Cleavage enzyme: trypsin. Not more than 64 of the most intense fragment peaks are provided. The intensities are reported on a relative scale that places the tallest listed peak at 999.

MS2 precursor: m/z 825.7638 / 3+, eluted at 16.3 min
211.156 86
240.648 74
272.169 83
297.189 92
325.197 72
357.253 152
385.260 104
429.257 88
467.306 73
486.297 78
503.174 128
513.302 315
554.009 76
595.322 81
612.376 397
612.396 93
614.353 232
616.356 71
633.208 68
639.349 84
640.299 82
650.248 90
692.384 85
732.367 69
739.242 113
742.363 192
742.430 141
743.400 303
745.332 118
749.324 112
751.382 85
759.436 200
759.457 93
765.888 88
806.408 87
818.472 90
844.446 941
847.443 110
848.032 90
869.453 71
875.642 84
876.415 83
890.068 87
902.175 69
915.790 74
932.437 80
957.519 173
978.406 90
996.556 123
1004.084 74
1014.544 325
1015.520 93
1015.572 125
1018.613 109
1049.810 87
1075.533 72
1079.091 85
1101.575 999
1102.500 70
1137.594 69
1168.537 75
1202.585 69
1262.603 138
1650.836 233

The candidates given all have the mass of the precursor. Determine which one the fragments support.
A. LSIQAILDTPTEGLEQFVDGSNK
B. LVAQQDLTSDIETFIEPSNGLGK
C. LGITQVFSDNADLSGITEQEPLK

LGITQVFSDNADLSGITEQEPLK, option C. Matched b and y ion counts: 1 for A, 0 for B and 13 for C.

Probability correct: 99%
Explained peaks: 357.25 y3; 486.30 y4; 513.30 b5; 612.38 b6; 614.35 y5; 743.40 y6; 759.44 b7; 806.41 y15-H2O++; 844.45 y7; 932.44 y17++; 957.52 y8; 996.56 y9-H2O; 1014.54 y9; 1075.53 b10; 1101.58 y10